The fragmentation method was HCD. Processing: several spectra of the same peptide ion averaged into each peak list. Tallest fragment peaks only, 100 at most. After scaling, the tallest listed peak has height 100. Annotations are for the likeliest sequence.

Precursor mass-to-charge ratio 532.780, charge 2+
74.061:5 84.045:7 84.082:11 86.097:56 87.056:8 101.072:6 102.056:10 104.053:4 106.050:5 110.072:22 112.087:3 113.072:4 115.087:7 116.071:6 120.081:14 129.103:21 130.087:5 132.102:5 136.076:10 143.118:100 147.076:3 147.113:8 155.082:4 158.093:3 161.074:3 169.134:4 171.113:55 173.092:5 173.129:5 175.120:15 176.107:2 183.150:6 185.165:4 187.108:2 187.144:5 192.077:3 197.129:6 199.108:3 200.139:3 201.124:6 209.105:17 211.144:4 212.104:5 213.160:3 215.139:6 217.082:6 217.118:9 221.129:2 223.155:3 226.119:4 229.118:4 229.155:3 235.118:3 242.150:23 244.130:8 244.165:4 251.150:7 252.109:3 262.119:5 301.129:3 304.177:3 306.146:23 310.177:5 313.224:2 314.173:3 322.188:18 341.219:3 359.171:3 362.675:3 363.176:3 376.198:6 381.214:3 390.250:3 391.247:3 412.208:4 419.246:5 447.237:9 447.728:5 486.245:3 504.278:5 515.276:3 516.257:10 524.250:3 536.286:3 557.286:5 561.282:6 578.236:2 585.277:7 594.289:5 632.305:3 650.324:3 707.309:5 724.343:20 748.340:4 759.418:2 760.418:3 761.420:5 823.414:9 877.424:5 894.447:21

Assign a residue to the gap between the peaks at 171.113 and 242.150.
Observed difference: 71.037. Matching residue: alanine (A). Residue mass: 71.037.

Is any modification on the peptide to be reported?
Modifications to report: none.

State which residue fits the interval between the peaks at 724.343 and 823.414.
Between the peaks lies a gap of 99.071, matching valine (V), for which the residue mass is 99.068.

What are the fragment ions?
147.113	y1
310.177	y2
447.237	y3
561.282	y4
724.343	y5
362.675	y5²⁺
823.414	y6
412.208	y6²⁺
894.447	y7
447.728	y7²⁺
171.113	b2
242.150	b3
341.219	b4
504.278	b5
129.103	y1-H2O
130.087	y1-NH3
707.309	y5-NH3
877.424	y7-NH3
143.118	a2
313.224	a4
578.236	internal YNHY
84.082	imm. K-NH3
87.056	imm. N
110.072	imm. H
136.076	imm. Y

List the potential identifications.
AVAVYNHYK, 99%

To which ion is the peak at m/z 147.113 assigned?
m/z 147.113 represents y1, namely the last residue (K), charge 1+.

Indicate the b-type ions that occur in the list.
b2, b3, b4 and b5.

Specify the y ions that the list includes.
y1, y2, y3, y4, y5, y6 and y7.

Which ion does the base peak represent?
Ion: a2. m/z: 143.118. Corresponds to the first 2 residues (AV), charge 1+, minus CO.